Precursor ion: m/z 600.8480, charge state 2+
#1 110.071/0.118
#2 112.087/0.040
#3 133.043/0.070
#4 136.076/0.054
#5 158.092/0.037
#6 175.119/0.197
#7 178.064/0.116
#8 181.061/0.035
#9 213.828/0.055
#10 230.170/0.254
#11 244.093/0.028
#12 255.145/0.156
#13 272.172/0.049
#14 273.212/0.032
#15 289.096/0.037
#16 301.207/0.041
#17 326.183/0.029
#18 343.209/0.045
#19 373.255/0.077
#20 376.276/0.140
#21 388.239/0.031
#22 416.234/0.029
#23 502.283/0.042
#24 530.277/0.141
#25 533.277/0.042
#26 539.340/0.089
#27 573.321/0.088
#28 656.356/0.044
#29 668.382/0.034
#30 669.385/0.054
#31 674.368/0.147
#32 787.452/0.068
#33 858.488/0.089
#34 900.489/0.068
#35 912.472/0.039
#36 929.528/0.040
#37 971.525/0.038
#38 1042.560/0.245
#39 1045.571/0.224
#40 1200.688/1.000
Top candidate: [TMT6plex]-ASGTQLAAPR
Certainty: 99%
Close rivals: none close
Modified residues: a TMT 6/10/11-plex tag on the N-terminus
Theoretical neutral mass: 1199.6825 Da
Precursor mass error: -0.9 ppm
Intensity explained: 57%
Backbone bonds with an ion: 7 of 9
Protein match: Embryonal Fyn-associated substrate (EFS, O43281)
Position in protein: 133-142
Observed mass: 1199.681 Da
Order taken from the database: G3-Q5
What each peak is: 1200.688 is precursor; 230.170 is cleaved tag; 175.119 is y1; 255.145 is y2-NH3; 674.368 is b5; 858.488 is b7; 787.452 is b6; 900.489 is y9; 272.172 is y2; 343.209 is y3; 656.356 is b5-H2O; 301.207 is b1; 112.087 is immonium R-NH3; 929.528 is b8; 158.092 is y1-NH3; 273.212 is a1; 388.239 is b2; 326.183 is y3-NH3

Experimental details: Biological source: Homo sapiens. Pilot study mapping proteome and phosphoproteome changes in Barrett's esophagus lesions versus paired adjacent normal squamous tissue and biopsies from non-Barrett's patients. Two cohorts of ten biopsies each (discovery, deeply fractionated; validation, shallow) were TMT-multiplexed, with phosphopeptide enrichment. Recorded for this sample: material: esophageal biopsy; multiplexed: Barrett's esophagus, paired adjacent normal and non-Barrett's control biopsies. The proteins underwent trypsin digestion. Instrument | Q Exactive HF-X. The peak lists were processed by MaxQuant, which moves fragments of known charge to their 1+ m/z.